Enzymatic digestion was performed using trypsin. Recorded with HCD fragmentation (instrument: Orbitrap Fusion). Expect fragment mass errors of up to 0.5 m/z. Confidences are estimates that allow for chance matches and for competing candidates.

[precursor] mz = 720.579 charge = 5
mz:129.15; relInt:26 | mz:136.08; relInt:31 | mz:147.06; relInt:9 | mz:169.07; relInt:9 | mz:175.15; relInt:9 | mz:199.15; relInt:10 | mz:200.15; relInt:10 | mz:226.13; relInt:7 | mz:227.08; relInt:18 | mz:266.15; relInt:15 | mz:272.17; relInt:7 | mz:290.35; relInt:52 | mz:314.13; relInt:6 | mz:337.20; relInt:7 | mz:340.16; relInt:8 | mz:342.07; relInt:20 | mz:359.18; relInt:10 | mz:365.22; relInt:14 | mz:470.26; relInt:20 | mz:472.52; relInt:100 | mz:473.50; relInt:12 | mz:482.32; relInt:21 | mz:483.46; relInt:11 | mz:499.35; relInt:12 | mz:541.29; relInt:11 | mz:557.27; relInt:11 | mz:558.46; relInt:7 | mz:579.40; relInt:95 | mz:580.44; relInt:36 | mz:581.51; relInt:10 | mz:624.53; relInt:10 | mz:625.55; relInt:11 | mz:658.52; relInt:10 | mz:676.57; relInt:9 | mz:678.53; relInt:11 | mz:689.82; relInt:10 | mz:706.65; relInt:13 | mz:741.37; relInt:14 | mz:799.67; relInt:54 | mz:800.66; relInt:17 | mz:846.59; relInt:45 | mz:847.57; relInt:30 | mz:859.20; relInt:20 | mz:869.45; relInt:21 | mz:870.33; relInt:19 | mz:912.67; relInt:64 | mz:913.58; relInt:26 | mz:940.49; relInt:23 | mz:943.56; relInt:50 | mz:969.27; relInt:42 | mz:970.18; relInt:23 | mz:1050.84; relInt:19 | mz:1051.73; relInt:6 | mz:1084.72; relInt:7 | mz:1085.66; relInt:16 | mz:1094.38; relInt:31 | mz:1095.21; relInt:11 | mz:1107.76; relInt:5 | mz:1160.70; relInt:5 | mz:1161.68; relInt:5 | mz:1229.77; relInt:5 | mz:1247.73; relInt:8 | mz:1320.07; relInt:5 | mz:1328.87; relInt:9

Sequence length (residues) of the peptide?
The peptide has 33 residues.

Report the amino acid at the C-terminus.
That is arginine (R).

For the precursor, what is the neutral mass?
That works out to 3597.859 Da: (m/z − 1.00728) × 5.

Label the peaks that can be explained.
y1 +R 175.15, y2 +P 272.17, y4 +PL 482.32, y5 +P 579.40, y5++ 290.35, y6 +V 678.53, y8 +PA 846.59, y9 +P 943.56, y9++ 472.52, y12++ +EDQ 658.52, b2 +AK 200.15, b8 869.45, b9 +A 940.49, b15++ 799.67, b17++ +PE 912.67, b18++ +L 969.27, b19++ +Y 1050.84, b20++ +S 1094.38, b24++ 1328.87, imm. Y 136.08, y5 isotope 580.44, y8 isotope 847.57

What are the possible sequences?
#1 AKPQAEDEAPPRPPLPELYSPEDQPPAVPPLPR: 99%

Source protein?
Pleckstrin homology domain-containing family A member 7 (Plekha7, Q3UIL6), residues 908 to 940.